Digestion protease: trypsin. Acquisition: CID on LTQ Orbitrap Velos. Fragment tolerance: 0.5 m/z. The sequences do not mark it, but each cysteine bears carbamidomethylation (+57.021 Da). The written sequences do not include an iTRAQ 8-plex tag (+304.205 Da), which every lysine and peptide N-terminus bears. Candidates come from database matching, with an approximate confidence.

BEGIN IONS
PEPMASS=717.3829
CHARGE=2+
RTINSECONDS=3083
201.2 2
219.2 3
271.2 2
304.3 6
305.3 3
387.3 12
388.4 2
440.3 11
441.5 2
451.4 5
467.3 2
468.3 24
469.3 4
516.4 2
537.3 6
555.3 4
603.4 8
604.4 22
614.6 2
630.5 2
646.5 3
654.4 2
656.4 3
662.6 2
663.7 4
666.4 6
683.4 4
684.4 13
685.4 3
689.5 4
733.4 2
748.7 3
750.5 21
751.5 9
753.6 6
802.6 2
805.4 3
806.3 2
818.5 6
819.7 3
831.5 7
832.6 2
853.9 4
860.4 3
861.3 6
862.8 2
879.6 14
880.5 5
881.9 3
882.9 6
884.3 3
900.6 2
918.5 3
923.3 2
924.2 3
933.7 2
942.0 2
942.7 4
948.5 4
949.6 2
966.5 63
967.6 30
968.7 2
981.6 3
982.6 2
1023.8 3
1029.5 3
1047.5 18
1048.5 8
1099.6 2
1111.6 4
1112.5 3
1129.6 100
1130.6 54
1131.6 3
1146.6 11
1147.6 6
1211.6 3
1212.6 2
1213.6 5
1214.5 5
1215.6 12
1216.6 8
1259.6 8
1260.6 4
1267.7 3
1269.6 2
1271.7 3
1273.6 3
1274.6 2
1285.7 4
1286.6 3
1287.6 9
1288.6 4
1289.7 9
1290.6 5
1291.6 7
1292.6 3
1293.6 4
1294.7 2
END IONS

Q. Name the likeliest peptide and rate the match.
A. YSEFSEVLR
Confidence: very high

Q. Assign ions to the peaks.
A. y3 at 387.3, y4 at 516.4, y5 at 603.4, y6 at 750.5, y7 at 879.6, y8 at 966.5, b1 at 468.3, b2 at 555.3, b3 at 684.4, b4 at 831.5, b5 at 918.5, b6 at 1047.5, b7 at 1146.6, b8 at 1259.6, y2-NH3 at 271.2, y6-NH3 at 733.4, y8-H2O at 948.5, b2-H2O at 537.3, b3-H2O at 666.4, b6-H2O at 1029.5, b7-NH3 at 1129.6, a1 at 440.3, a3 at 656.4, y3 iso1 at 388.4, b1 iso1 at 469.3, b3 iso1 at 685.4, y6 iso1 at 751.5, b4 iso1 at 832.6, y7 iso1 at 880.5, y8 iso1 at 967.6, b6 iso1 at 1048.5, b7-NH3 iso1 at 1130.6, b7 iso1 at 1147.6, b8 iso1 at 1260.6

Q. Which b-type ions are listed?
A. b1, b2, b3, b4, b5, b6, b7 and b8.